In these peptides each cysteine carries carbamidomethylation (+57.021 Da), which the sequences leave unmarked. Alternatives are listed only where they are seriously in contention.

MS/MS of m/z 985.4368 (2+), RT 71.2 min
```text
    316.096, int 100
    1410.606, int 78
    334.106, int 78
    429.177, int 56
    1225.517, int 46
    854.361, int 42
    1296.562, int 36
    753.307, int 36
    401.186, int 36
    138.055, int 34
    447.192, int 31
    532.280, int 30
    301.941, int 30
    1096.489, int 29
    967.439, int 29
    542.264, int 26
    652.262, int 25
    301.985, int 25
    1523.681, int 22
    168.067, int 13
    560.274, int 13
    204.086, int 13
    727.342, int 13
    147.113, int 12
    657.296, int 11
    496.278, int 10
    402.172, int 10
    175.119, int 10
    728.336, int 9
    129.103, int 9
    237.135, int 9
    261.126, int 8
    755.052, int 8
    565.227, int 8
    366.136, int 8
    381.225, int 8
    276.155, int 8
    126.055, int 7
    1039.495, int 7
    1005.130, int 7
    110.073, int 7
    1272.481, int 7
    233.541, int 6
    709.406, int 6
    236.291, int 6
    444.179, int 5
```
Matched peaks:
129.103 → y1-H2O
147.113 → y1
261.126 → internal M[+15.9949]L
276.155 → y2
316.096 → b3-H2O
334.106 → b3
429.177 → b4-H2O
447.192 → b4
496.278 → b5-CH4SO
532.280 → a5
542.264 → b5-H2O
560.274 → b5
565.227 → y4
652.262 → y5
657.296 → b6-NH3
727.342 → b7-H2O
728.336 → b7-NH3
753.307 → y6
854.361 → y7
967.439 → y8
1096.489 → y9
1225.517 → y10
1296.562 → y11
1410.606 → y12
1523.681 → y13
ID: EGM[+15.9949]LLNAEELTTSCEEK
Match confidence: 99%
Formula: C79H132N20O34S2
Mass error: -3.3 ppm
Share of listed intensity explained: 74%
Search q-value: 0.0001
Neutral mass: 1968.859 Da

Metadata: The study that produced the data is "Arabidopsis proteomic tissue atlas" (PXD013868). The sample material stems from Arabidopsis thaliana. The sample: strain: Columbia-0; genotype: wild type. Digestion of the proteins employed trypsin. Mass spectrometer: Q Exactive HF. Fragmentation method: HCD.